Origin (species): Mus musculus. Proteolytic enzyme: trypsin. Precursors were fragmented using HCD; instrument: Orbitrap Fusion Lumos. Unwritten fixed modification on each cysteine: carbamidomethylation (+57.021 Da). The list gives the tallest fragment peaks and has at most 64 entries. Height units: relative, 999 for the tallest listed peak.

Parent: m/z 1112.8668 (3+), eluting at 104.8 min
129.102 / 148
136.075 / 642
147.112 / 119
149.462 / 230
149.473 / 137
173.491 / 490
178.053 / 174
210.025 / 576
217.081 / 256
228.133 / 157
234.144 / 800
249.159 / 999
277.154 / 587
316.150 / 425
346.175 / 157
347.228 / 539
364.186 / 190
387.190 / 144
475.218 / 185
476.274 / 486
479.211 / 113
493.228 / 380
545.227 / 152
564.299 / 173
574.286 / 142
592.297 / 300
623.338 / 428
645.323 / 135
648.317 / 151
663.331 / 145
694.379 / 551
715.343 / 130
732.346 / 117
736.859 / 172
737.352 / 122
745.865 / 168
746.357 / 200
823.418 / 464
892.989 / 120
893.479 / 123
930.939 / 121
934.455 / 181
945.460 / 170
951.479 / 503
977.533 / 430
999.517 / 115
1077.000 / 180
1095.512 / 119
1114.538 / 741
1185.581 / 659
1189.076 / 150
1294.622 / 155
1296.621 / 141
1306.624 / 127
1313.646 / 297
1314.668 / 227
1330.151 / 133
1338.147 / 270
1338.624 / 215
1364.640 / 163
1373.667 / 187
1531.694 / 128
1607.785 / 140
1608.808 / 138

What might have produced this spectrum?
* YLSEVASGENKQTTVSNSQQAYQEAFEISK 0.99

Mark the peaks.
a2: 249.16
y2: 234.14
y9: 1114.54
y10: 1185.58
Imm-Y: 136.08
b2: 277.15
y6: 694.38
y3: 347.23
y8: 951.48
y4: 476.27
y7: 823.42
y5: 623.34
internal SEV: 316.15
b4: 493.23
b5: 592.30
y11: 1313.65
internal SE: 217.08
b14-NH3 2+: 746.36
b3: 364.19
b4-H2O: 475.22
y8-NH3: 934.46
a5: 564.30
b14-H2O 2+: 745.87
y25-NH3 2+: 1364.64
b3-H2O: 346.18
y11-H2O 2+: 648.32
y1-H2O: 129.10
b6: 663.33
b5-H2O: 574.29
b15: 1607.79
b6-H2O: 645.32
b12: 1306.62
y1: 147.11

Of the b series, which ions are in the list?
b2, b3, b4, b5, b6, b12 and b15.

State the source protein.
14-3-3 protein beta/alpha (Ywhab, Q9CQV8), residues 130 to 159.

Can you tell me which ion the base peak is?
That's a2 at m/z 249.159, in other words the first 2 residues (YL), charge 1+, minus CO.